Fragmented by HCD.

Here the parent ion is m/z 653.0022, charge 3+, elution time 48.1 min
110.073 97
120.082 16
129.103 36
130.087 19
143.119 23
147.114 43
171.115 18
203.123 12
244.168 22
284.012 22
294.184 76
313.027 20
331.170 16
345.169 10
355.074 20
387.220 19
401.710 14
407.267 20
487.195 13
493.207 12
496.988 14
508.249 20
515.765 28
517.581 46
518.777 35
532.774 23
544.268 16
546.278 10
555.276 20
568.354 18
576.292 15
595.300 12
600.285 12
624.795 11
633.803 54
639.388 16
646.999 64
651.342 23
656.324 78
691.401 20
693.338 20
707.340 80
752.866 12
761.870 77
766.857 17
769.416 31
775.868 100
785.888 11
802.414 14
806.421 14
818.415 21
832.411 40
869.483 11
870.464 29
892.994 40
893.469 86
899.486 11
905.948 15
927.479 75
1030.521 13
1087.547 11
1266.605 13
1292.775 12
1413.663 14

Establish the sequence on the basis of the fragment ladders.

From precursor m/z 653.0022 and charge 3+, the neutral mass comes to 1955.985 Da.

y series, C-terminal residue first, counted from water plus a proton (19.018):
y1 147.114: +128.096 = K
y2 294.184: +147.070 = F
y3 407.267: +113.083 = L/I
y5 691.401: +284.134 = a gap that may be F + H (this step gives no order)
y6 806.421: +115.020 = D
y7 893.469: +87.048 = S
y8 1030.521: +137.052 = H
y9 1087.547: +57.026 = G
From the final y ion to the whole peptide (MH+): 869.45 = an unread stretch

b fragments, read from the N-terminus, starting with one proton (1.007):
b? 387.220: +386.213 = an unread stretch
b? 656.324: +269.104 = an unread stretch
b? 769.416: +113.092 = L/I
b? 870.464: +101.048 = T
b? 927.479: +57.015 = G
b? 1266.605: +339.126 = an unread stretch
b? 1413.663: +147.058 = F

The complement of y 407.267 lies 137.07 from b 1413.663: H

Together the steps give <gap 386.213><gap 269.104>LTGHSDFHLFK, with each open stretch written as its mass. L stands for leucine or isoleucine, which have the same mass.

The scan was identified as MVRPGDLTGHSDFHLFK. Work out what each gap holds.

- MVR: calculated 386.210, observed 386.213
- PGD: calculated 269.101, observed 269.104
The peptide's calculated mass is 1955.968 Da.

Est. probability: 0.99
Ions assigned: 775.868 (b14^2), 110.073 (Imm-H), 893.469 (y7), 707.340 (b13^2), 656.324 (b6), 294.184 (y2), 927.479 (b9), 646.999 (parent-18^3), 633.803 (b12^2), 147.114 (y1), 832.411 (b15^2), 129.103 (y1-18), 769.416 (b7), 870.464 (b8), 515.765 (y8^2), 651.342 (y11^2), 532.774 (b10^2), 407.267 (y3), 691.401 (y5), 387.220 (b3), 130.087 (y1-17), 766.857 (b14-18^2), 120.082 (Imm-F), 544.268 (y9^2), 905.948 (b16^2), 576.292 (b11^2), 806.421 (y6), 1413.663 (b13), 1030.521 (y8), 1266.605 (b12), 487.195 (internal HSDF), 203.123 (a2), 1087.547 (y9), 624.795 (b12-18^2), 899.486 (a9), 785.888 (y14^2)